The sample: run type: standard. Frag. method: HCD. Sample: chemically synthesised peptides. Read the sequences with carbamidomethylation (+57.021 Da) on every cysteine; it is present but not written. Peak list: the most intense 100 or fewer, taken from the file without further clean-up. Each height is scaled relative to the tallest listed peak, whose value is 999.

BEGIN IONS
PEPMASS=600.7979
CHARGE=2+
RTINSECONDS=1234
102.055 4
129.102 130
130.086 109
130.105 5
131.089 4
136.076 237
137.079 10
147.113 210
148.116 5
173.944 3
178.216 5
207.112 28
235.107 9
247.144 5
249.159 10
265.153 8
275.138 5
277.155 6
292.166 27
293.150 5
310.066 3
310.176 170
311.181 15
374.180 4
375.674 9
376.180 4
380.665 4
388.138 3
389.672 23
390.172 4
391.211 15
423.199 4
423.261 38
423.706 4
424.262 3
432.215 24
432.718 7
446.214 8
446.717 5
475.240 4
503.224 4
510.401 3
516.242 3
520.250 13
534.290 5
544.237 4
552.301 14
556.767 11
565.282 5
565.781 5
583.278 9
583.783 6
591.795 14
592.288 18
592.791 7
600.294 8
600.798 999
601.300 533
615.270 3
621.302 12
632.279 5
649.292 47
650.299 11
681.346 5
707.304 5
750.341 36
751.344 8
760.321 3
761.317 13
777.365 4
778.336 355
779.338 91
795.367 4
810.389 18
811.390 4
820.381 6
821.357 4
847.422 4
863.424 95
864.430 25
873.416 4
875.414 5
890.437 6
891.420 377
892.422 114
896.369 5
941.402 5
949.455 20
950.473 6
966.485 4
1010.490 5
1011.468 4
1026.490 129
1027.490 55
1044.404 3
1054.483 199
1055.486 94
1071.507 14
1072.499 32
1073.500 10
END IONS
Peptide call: AYREEELYK
Reliability: very high, 99%
Mods: none | Chemical formula: C54H81N13O18 | Calculated mass: 1199.5823 Da | Bonds covered: 8 of 8
Explained peaks: 147.113 = y1, 310.176 = y2, 423.261 = y3, 552.301 = y4, 681.346 = y5, 810.389 = y6, 966.485 = y7, 565.282 = y8++, 235.107 = b2, 391.211 = b3, 520.250 = b4, 649.292 = b5, 778.336 = b6, 389.672 = b6++, 891.420 = b7, 446.214 = b7++, 1054.483 = b8, 129.102 = y1-H2O, 130.086 = y1-NH3, 292.166 = y2-H2O, 293.150 = y2-NH3, 534.290 = y4-H2O, 949.455 = y7-NH3, 475.240 = y7-NH3++, 556.767 = y8-NH3++, 374.180 = b3-NH3, 503.224 = b4-NH3, 760.321 = b6-H2O, 761.317 = b6-NH3, 380.665 = b6-H2O++, 873.416 = b7-H2O, 207.112 = a2, 621.302 = a5, 750.341 = a6, 863.424 = a7, 1026.490 = a8, 591.795 = precursor-H2O++, 592.288 = precursor-NH3++, 600.798 = precursor++, 249.159 = int. LY-CO, 277.155 = int. LY, 388.138 = int. EEE, 544.237 = int. REEE, 102.055 = E immonium, 136.076 = Y immonium, 130.105 = y1-H2O isotope, 131.089 = y1-NH3 isotope, 137.079 = Y immonium isotope, 148.116 = y1 isotope, 311.181 = y2 isotope, 390.172 = b6++ isotope, 424.262 = y3 isotope, 446.717 = b7++ isotope, 565.781 = y8++ isotope, 592.791 = precursor-NH3++ isotope, 601.300 = precursor++ isotope, 650.299 = b5 isotope, 751.344 = a6 isotope, 779.338 = b6 isotope, 811.390 = y6 isotope, 864.430 = a7 isotope, 892.422 = b7 isotope, 1027.490 = a8 isotope, 1055.486 = b8 isotope